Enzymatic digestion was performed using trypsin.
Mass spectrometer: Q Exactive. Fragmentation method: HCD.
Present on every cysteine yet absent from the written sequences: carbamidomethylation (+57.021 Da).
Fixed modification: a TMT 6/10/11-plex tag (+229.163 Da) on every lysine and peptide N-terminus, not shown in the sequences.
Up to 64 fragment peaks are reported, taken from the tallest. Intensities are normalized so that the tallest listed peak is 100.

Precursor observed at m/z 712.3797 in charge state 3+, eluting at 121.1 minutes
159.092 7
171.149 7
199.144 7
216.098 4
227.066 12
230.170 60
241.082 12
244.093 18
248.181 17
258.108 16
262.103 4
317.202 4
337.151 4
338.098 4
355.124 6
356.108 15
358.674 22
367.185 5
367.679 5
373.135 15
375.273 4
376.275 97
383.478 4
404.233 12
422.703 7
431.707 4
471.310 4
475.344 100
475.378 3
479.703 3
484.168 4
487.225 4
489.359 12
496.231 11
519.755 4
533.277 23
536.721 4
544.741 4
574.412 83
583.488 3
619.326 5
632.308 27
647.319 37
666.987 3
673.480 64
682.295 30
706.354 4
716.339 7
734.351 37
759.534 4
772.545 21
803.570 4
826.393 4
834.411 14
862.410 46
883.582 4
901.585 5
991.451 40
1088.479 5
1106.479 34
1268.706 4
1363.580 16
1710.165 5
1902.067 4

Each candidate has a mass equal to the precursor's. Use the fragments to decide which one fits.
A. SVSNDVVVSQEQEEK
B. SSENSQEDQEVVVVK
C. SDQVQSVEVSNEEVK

It's B: SSENSQEDQEVVVVK. Matching b and y ions: 2 for A, 15 for B and 3 for C.

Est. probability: 99%
Assignments: y1 at 376.275 | y2 at 475.344 | y3 at 574.412 | y4 at 673.480 | y5 at 772.545 | y6 at 901.585 | b1 at 317.202 | b2 at 404.233 | b3 at 533.277 | b4 at 647.319 | b5 at 734.351 | b6 at 862.410 | b7 at 991.451 | b8 at 1106.479 | b10 at 1363.580 | y6-H2O at 883.582 | b5-H2O at 716.339 | a4 at 619.326 | a5 at 706.354 | a6 at 834.411 | internal VV-CO at 171.149 | internal VV at 199.144 | internal SQ at 216.098 | internal EN at 244.093 | internal QE at 258.108 | internal QED-H2O at 355.124 | internal QED at 373.135 | cleaved tag at 230.170